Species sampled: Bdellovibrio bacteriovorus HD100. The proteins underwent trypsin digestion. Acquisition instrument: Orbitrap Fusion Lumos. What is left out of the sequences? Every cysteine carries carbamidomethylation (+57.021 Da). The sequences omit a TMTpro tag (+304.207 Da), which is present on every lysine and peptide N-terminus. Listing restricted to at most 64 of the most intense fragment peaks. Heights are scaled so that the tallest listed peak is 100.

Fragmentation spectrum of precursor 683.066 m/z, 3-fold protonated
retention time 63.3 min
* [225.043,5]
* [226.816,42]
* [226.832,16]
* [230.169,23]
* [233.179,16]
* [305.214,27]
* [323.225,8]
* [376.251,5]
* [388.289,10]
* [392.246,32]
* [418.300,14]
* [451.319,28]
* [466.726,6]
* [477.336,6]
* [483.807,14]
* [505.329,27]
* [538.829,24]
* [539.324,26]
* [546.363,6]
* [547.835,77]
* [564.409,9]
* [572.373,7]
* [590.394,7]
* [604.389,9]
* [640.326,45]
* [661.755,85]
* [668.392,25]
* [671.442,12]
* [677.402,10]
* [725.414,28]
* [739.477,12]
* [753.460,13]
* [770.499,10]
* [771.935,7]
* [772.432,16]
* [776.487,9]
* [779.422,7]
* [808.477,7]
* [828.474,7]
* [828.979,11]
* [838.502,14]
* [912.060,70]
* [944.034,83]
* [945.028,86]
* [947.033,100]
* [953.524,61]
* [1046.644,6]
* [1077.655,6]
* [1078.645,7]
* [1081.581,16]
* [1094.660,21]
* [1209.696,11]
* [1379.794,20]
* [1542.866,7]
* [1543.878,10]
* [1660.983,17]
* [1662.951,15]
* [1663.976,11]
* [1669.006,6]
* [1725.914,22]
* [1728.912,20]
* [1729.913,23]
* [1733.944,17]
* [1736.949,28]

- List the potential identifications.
  SLYGLDQPVYKR (confidence 0.99)

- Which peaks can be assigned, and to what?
  y(6)^2+ 547.84 | b(6) 953.52 | b(1) 392.25 | b(4) 725.41 | intact tag 305.21 | b(2) 505.33 | y(6)-NH3^2+ 539.32 | b(3) 668.39 | y(6) 1094.66 | y(9) 1379.79 | b(7) 1081.58 | b(5) 838.50 | y(5)^2+ 483.81 | y(3)-NH3 753.46 | y(11)^2+ M+1 828.98 | y(7) 1209.70 | y(10) M+1 1543.88 | y(10)^2+ 771.94 | y(11)^2+ 828.47 | y(10) 1542.87 | y(2)-NH3 590.39 | a(2) 477.34